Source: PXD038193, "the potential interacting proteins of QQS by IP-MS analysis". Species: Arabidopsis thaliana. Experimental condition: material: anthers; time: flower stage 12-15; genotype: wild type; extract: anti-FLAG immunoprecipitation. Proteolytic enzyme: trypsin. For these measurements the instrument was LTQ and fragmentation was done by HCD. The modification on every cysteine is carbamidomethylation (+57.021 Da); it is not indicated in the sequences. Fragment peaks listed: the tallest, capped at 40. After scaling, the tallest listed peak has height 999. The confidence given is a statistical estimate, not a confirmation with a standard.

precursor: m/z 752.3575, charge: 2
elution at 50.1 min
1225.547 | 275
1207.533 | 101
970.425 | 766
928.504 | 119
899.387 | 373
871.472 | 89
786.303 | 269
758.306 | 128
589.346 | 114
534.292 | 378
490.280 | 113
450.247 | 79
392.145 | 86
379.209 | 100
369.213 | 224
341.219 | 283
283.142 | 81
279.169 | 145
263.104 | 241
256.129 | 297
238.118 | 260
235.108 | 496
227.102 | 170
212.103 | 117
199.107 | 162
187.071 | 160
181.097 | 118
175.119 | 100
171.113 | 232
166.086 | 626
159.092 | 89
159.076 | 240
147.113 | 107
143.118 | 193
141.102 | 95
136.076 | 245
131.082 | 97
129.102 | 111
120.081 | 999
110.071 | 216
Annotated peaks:
m/z 110.071: imm(H)
m/z 120.081: imm(F)
m/z 131.082: internal TG-CO
m/z 143.118: internal GL-CO
m/z 159.076: internal TG
m/z 166.086: y1
m/z 171.113: internal GL
m/z 181.097: internal PT-H2O
m/z 199.107: internal PT
m/z 235.108: a2
m/z 238.118: internal PTG-H2O
m/z 256.129: internal PTG
m/z 263.104: b2
m/z 279.169: y2
m/z 369.213: internal PTGL
m/z 379.209: internal AGHL
m/z 392.145: b3
m/z 534.292: y5
m/z 758.306: a7
m/z 786.303: b7
m/z 899.387: b8
m/z 970.425: b9
m/z 1207.533: b12-H2O
m/z 1225.547: b12
Match: DFEEAGHLAPTGLF (confidence 99%)
Chemical formula: C69H98N16O22
Error: -2.5 ppm
Explained intensity: 77%
Bond coverage: 7 of 13
Protein's organism: Arabidopsis thaliana
Cleavage: one end was not made by the enzyme
Stretches of unproven order: D1-F2, E4-H7, P10-G12